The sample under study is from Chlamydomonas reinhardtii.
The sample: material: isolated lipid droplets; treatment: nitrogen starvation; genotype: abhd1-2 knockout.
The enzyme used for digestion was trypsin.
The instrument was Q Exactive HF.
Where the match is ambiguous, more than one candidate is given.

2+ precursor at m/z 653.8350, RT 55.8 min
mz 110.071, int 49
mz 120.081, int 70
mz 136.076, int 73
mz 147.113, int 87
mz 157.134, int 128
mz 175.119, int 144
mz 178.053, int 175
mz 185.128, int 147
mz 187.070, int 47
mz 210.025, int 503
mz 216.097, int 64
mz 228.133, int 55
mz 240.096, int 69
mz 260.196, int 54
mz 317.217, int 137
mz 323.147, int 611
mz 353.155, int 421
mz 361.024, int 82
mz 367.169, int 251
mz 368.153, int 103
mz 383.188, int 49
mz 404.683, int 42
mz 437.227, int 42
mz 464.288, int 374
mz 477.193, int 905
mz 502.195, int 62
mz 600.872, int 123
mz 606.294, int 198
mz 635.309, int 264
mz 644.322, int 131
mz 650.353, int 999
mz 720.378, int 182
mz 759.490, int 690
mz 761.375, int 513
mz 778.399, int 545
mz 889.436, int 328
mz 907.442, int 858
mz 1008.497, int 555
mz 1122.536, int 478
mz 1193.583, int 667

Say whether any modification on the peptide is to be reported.
No.

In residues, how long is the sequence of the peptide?
12 residues long.

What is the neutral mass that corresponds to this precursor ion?
Computed: 1305.655 Da. Method: (m/z − 1.00728) × 2.

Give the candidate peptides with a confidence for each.
LANTEQGEFGLK
Match confidence: 0.99

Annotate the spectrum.
120.081,imm. F
147.113,y1
157.134,a2
185.128,b2
187.070,int GE
216.097,int NT
260.196,y2
317.217,y3
383.188,b4-NH3
464.288,y4
650.353,y6
761.375,y7-NH3
778.399,y7
889.436,y8-H2O
907.442,y8
1008.497,y9
1122.536,y10
1193.583,y11